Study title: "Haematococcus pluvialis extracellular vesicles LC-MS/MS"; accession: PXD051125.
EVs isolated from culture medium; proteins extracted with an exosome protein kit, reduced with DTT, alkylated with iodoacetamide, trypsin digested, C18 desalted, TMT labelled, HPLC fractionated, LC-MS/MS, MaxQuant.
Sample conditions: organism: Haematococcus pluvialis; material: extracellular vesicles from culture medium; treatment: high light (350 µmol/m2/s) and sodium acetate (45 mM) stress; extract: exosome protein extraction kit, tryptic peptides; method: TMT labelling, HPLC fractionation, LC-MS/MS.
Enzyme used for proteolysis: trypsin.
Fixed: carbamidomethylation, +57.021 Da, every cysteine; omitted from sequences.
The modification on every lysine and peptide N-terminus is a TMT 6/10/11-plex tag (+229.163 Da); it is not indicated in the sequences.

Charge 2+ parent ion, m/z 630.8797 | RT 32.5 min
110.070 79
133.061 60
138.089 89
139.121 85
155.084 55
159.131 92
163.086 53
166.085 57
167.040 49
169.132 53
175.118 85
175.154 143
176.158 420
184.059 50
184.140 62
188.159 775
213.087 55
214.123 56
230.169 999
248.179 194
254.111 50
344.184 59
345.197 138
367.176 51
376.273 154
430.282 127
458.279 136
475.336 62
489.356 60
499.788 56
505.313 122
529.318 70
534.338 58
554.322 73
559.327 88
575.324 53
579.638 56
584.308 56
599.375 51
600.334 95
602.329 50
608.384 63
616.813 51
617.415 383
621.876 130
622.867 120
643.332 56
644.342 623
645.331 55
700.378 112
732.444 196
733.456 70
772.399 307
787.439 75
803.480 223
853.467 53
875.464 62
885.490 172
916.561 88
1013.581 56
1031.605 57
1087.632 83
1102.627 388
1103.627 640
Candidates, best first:
#1 DIADQLK: 0.99
Mods: only the fixed ones | Chemical formula: C50[13C]8H99N11[15N]2O17 | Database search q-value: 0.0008 | From protein: DNA replication factor C complex subunit 3 (HaLaN_23094, A0A699ZVH0) | Order taken from the database: none
Fragment annotation: 230.169: tag ion | 345.197: b1 | 376.273: y1 | 430.282: a2 | 458.279: b2 | 489.356: y2 | 529.318: b3 | 617.415: y3 | 621.876: precursor-18^2 | 644.342: b4 | 732.444: y4 | 772.399: b5 | 803.480: y5 | 885.490: b6 | 916.561: y6